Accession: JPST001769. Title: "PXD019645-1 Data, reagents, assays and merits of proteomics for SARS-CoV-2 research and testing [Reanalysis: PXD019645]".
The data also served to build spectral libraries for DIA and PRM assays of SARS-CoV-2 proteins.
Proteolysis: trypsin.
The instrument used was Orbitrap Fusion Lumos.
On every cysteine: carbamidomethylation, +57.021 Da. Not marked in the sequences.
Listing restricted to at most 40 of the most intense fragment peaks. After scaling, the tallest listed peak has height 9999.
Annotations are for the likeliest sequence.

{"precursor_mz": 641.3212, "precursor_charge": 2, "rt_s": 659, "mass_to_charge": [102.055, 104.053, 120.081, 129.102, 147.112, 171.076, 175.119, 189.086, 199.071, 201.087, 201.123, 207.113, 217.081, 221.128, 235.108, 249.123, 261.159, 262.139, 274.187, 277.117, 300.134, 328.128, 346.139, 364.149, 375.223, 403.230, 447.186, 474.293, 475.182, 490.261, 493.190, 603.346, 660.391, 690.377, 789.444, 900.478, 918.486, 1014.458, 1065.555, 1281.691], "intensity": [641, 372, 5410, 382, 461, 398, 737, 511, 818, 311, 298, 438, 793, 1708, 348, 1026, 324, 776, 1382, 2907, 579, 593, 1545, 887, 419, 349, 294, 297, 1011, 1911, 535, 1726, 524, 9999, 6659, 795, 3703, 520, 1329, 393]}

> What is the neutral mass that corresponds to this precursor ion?
1280.628 Da, found by subtracting 1.00728 from the m/z and multiplying the difference by 2.

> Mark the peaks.
y1 +R 175.119
y2 +V 274.187
y3 +E 403.230
y4 +S 490.261
y5 +L 603.346
y6 +S 690.377
y7 +V 789.444
y8 +E 918.486
y9 +F 1065.555
b2 +ES 217.081
b3 +F 364.149
b4 +E 493.190
y8-H2O 900.478
b2-H2O 199.071
b3-H2O 346.139
b4-H2O 475.182
a1 102.055
a2 189.086
int(SL) 201.123
int(SF-CO) 207.113
int(SF) 235.108
int(FE-CO) 249.123
int(FE) 277.117
imm. F 120.081

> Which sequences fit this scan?
ESFEVSLSEVR [0.99]

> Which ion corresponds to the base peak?
m/z 690.377: y6, the last 6 residues (SLSEVR), charge 1+.

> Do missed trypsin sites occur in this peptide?
No site was missed.

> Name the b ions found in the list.
b2, b3 and b4.